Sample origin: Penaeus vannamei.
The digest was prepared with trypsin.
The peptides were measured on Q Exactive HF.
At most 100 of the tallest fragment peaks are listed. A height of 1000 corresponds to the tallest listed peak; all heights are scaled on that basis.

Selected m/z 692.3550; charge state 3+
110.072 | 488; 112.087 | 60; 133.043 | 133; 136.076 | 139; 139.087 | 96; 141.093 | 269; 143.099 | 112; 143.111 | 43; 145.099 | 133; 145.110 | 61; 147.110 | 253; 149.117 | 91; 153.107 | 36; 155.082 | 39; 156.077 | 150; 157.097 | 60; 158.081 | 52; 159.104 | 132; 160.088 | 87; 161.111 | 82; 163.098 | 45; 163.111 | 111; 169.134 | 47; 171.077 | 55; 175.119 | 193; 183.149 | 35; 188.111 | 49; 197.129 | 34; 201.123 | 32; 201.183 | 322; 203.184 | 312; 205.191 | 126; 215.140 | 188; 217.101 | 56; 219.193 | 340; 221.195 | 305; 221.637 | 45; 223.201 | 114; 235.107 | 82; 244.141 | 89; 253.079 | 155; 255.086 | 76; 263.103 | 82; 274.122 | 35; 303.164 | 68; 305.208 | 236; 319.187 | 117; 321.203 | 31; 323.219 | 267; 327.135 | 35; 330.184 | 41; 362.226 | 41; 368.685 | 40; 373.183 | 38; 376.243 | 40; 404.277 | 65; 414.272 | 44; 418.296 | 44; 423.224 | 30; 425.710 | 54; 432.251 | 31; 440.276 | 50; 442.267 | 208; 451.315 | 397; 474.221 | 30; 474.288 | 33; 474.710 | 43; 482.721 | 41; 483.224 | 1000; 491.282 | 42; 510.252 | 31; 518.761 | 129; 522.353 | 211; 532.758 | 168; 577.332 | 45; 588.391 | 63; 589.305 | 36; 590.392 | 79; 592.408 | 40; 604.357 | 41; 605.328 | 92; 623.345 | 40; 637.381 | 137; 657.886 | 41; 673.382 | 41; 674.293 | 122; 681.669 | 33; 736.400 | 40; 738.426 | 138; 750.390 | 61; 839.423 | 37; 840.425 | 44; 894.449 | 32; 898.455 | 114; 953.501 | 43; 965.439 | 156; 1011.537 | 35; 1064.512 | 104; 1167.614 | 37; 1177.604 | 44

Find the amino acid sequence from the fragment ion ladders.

Converting the precursor at m/z 692.3550 (3+) to neutral mass gives 2074.043 Da.

Stepping through the y ions from the C-terminus, beginning from water plus a proton (19.018):
y1 451.315: +432.297 = K(+304.21)
y2 522.353: +71.038 = A
y3 637.381: +115.028 = D
y4 738.426: +101.045 = T
y5 898.455: +160.029 = C(+57.02)
y6 1011.537: +113.082 = L/I
The whole peptide (MH+) lies 1063.51 above the last y ion, matching a gap (residues unknown)

b series, read from the N-terminus, beginning at a proton (1.007):
b1 442.267: +441.260 = H with the terminal +304.21
b2 605.328: +163.061 = Y
b ion 965.439: +360.111 = a gap (residues unknown)
b ion 1064.512: +99.073 = V
b ion 1177.604: +113.092 = L/I

Combined: [iTRAQ8plex]-HY<gap 360.111>VLC[Carbamidomethyl]TDAK[iTRAQ8plex]. These steps give only the mass of each gap. L stands for leucine or isoleucine, which have the same mass.

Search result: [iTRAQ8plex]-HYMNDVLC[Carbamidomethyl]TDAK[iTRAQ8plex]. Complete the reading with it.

360.111: MND, 360.110 by calculation
Whole peptide: calculated 2074.044 Da, measured 2074.043.

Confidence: near certain, 99%
Assignments:
y1 451.315
y2 522.353
y3 637.381
y4 738.426
y5 898.455
y6 1011.537
b1 442.267
b1²⁺ 221.637
b2 605.328
b3²⁺ 368.685
b4²⁺ 425.710
b5 965.439
b5²⁺ 483.224
b6 1064.512
b6²⁺ 532.758
b7 1177.604
b7²⁺ 589.305
b5-H2O²⁺ 474.221
b5-NH3²⁺ 474.710
a1 414.272
a2 577.332
Imm-H 110.072
Imm-C(cam) 133.043
Imm-Y 136.076
whole tag 305.208